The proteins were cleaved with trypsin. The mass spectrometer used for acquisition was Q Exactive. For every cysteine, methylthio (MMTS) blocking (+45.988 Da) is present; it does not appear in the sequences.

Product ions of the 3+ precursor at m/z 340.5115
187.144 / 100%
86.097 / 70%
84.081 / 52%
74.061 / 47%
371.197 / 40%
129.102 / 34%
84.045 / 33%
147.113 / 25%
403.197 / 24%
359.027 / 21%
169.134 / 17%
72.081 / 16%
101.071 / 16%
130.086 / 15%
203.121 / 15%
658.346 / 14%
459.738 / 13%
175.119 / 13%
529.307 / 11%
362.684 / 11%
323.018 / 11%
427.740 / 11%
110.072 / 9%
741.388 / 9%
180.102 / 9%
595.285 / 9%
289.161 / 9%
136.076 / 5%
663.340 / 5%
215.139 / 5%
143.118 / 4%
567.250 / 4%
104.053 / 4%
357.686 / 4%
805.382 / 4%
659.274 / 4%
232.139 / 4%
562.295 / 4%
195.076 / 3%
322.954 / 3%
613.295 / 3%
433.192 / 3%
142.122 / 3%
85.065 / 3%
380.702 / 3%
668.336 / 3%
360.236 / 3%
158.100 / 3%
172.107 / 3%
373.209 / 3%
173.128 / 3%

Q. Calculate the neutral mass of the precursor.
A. The calculation (m/z − 1.00728) × 3 returns 1018.513 Da.

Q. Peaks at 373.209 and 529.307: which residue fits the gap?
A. The gap is 156.098, which matches arginine (R), residue mass 156.101.

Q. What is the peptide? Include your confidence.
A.
1. TIM[Oxidation]ERPEK, 0.99

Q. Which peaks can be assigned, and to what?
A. 74.06 y1++; 84.05 imm. E-H2O; 84.08 imm. K-NH3; 86.10 imm. L/I; 104.05 imm. M; 129.10 y1-H2O; 130.09 y1-NH3; 147.11 y1; 187.14 a2; 215.14 b2; 371.20 y6-CH4SO++; 373.21 y3; 403.20 y6++; 427.74 y7-CH4SO++; 459.74 y7++; 529.31 y4; 658.35 y5; 741.39 y6-CH4SO; 805.38 y6